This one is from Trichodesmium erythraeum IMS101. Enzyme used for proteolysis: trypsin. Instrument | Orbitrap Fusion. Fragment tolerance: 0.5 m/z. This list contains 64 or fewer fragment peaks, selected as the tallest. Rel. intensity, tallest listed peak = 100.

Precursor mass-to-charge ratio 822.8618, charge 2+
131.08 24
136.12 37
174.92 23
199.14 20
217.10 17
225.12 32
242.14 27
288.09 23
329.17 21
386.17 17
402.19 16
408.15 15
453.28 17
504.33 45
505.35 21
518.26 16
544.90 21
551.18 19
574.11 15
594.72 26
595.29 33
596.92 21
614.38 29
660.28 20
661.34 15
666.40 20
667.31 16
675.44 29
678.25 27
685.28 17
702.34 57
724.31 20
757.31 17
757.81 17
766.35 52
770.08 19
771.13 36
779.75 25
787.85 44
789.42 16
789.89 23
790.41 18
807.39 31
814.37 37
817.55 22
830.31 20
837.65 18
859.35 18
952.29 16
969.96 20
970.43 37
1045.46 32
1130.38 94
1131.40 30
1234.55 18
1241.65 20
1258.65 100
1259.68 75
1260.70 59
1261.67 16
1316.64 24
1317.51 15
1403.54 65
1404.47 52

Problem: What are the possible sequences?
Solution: IQSWC[Carbamidomethyl]YEC[Carbamidomethyl]TELR (99%)

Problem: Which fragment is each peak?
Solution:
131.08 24 unknown
136.12 37 imm(Y)
174.92 23 unknown
199.14 20 unknown
217.10 17 unknown
225.12 32 b2-NH3
242.14 27 b2
288.09 23 y2
329.17 21 b3
386.17 17 unknown
402.19 16 unknown
408.15 15 unknown
453.28 17 unknown
504.33 45 unknown
505.35 21 unknown
518.26 16 y4
544.90 21 unknown
551.18 19 unknown
574.11 15 unknown
594.72 26 unknown
595.29 33 unknown
596.92 21 unknown
614.38 29 unknown
660.28 20 y5-H2O
661.34 15 unknown
666.40 20 unknown
667.31 16 unknown
675.44 29 unknown
678.25 27 y5
685.28 17 unknown
702.34 57 y10^2+
724.31 20 unknown
757.31 17 y11-H2O^2+
757.81 17 unknown
766.35 52 y11^2+
770.08 19 unknown
771.13 36 unknown
779.75 25 unknown
787.85 44 unknown
789.42 16 unknown
789.89 23 unknown
790.41 18 unknown
807.39 31 y6
814.37 37 unknown
817.55 22 unknown
830.31 20 unknown
837.65 18 unknown
859.35 18 unknown
952.29 16 unknown
969.96 20 unknown
970.43 37 y7
1045.46 32 unknown
1130.38 94 y8
1131.40 30 y8 13C
1234.55 18 unknown
1241.65 20 unknown
1258.65 100 unknown
1259.68 75 unknown
1260.70 59 unknown
1261.67 16 unknown
1316.64 24 y9
1317.51 15 y9 13C
1403.54 65 y10
1404.47 52 y10 13C

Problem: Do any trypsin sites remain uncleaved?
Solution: The peptide contains none.